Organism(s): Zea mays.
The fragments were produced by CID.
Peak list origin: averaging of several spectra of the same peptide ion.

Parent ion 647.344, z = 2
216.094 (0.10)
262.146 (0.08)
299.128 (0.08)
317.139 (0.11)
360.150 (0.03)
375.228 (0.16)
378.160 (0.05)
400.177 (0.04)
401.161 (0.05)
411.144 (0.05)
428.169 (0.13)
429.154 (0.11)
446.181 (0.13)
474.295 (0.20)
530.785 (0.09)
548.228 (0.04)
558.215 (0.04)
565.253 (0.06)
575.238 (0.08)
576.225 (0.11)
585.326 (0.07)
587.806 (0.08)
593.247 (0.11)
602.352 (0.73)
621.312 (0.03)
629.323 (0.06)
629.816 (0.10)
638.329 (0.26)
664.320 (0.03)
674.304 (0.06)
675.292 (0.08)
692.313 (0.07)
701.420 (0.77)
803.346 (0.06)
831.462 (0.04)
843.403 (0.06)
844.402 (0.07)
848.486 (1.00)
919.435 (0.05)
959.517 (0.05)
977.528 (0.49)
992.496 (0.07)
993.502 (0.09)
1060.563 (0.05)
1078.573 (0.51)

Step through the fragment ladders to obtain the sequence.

Precursor neutral mass is 1292.673 Da (m/z 647.344, charge state 2+).

Starting from water plus a proton (19.018), the y series reads from the C-terminus:
y2 262.146: +243.128 = a gap that fits D + K, or R + S (order open)
y3 375.228: +113.082 = L/I
y4 474.295: +99.067 = V
y5 602.352: +128.057 = Q
y6 701.420: +99.068 = V
y7 848.486: +147.066 = F
y8 977.528: +129.042 = E
y9 1078.573: +101.045 = T
Mass difference, last y ion to MH+: 215.11 = a gap that fits K + S, or N + T, or Q + S (order open)

b ions read from the N-terminal end; the starting point is a proton (1.007):
b2 216.094: +215.087 = a gap that fits N + T, or Q + S (order open)
b3 317.139: +101.045 = T
b4 446.181: +129.042 = E
b5 593.247: +147.066 = F
b6 692.313: +99.066 = V
b8 919.435: +227.122 = a gap that fits A + R, or L/I + N, or Q + V (order open)
Subtract the last b ion from the whole peptide (MH+, less water): 356.24 = an unresolved gap

These steps get as far as <gap 215.087>TEFVQVL<gap 243.128>, leaving the gaps open. L is written for L/I.

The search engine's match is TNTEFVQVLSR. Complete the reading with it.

Gap 215.087 -> TN (215.091)
Gap 243.128 -> SR (243.133)
Whole peptide: calculated 1292.672 Da, measured 1292.673.

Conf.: very high, 99%
Ions assigned: 216.094 (b_2), 262.146 (y_2), 299.128 (b_3-H2O), 317.139 (b_3), 360.150 (internal TEF-H2O), 375.228 (y_3), 378.160 (internal TEF), 428.169 (b_4-H2O), 429.154 (b_4-NH3), 446.181 (b_4), 474.295 (y_4), 530.785 (y_9-H2O 2+), 565.253 (a_5), 575.238 (b_5-H2O), 576.225 (b_5-NH3), 585.326 (y_5-NH3), 587.806 (y_10-H2O 2+), 593.247 (b_5), 602.352 (y_5), 638.329 (p-H2O 2+), 664.320 (a_6), 674.304 (b_6-H2O), 675.292 (b_6-NH3), 692.313 (b_6), 701.420 (y_6), 803.346 (b_7-NH3), 831.462 (y_7-NH3), 848.486 (y_7), 919.435 (b_8), 959.517 (y_8-H2O), 977.528 (y_8), 1060.563 (y_9-H2O), 1078.573 (y_9)